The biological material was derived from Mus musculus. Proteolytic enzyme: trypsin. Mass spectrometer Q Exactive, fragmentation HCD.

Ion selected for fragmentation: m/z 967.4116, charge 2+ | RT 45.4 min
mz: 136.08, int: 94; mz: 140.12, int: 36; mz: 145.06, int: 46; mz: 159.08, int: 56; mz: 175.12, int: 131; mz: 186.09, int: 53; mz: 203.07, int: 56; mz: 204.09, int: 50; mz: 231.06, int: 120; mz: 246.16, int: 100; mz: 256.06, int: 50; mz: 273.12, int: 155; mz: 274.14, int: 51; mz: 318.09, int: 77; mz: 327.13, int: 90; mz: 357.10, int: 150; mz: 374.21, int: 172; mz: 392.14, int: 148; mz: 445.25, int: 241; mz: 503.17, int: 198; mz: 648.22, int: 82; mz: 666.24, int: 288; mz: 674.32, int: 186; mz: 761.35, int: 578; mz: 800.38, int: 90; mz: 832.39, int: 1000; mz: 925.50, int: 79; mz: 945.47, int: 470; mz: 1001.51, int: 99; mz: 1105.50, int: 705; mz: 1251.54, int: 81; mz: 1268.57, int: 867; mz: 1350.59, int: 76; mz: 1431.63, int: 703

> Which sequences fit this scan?
DDSGQYYC[+57.0215]IASNDAGAAR 99%

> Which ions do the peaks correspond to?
{"136.08": "imm. Y", "145.06": "int. SG", "159.08": "int. AS", "175.12": "y1", "186.09": "int. GQ", "203.07": "a2", "231.06": "b2", "246.16": "y2", "273.12": "int. SGQ", "318.09": "b3", "327.13": "int. YY", "357.10": "b4-H2O", "374.21": "y4", "445.25": "y5", "503.17": "b5", "648.22": "b6-H2O", "666.24": "b6", "674.32": "y7", "761.35": "y8", "832.39": "y9", "945.47": "y10", "1105.50": "y11", "1251.54": "y12-NH3", "1268.57": "y12", "1431.63": "y13"}

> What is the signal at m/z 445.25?
m/z 445.25 is y5: the last 5 residues (AGAAR), charge 1+.

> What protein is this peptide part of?
Junctional adhesion molecule C (Jam3, Q9D8B7), residues 212 to 229.

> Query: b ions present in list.
b2, b3, b5 and b6.